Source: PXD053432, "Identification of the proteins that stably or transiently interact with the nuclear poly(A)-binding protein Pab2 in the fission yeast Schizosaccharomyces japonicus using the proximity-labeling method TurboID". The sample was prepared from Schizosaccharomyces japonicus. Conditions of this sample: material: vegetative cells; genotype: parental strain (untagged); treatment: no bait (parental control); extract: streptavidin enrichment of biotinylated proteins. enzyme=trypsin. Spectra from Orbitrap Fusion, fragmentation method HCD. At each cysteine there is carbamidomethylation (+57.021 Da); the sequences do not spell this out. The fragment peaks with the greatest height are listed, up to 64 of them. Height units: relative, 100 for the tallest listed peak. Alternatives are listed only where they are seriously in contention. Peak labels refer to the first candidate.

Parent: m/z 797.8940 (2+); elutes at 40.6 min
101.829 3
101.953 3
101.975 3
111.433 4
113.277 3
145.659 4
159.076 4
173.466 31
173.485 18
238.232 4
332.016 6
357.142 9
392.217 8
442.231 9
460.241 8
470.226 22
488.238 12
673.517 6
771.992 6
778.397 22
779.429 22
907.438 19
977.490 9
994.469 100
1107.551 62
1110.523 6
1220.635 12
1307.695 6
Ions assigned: 159.08 is b2, 357.14 is b4-H2O, 392.22 is y4, 460.24 is a5, 470.23 is b5-H2O, 488.24 is b5, 778.40 is y8, 907.44 is y9, 994.47 is y10, 1107.55 is y11, 1220.64 is y12, 1307.70 is y13
Top candidate: SAESLISESDALSSAK
Certainty: near certain
Alternatives: none close
Modifications: none
Molecular formula: C65H111N17O29
Monoisotopic mass: 1593.7734 Da
Share of listed intensity explained: 67%
Bonds covered: 8 of 15
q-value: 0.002
Source protein: Pyrimidine-specific carbamoyl phosphate synthase-aspartate carbamoyl transferase (ura1, B6JX37)
Protein positions: 1574-1589
Taxon: Schizosaccharomyces japonicus
Order not shown by the fragments: S1-A2, S9-L12, S13-K16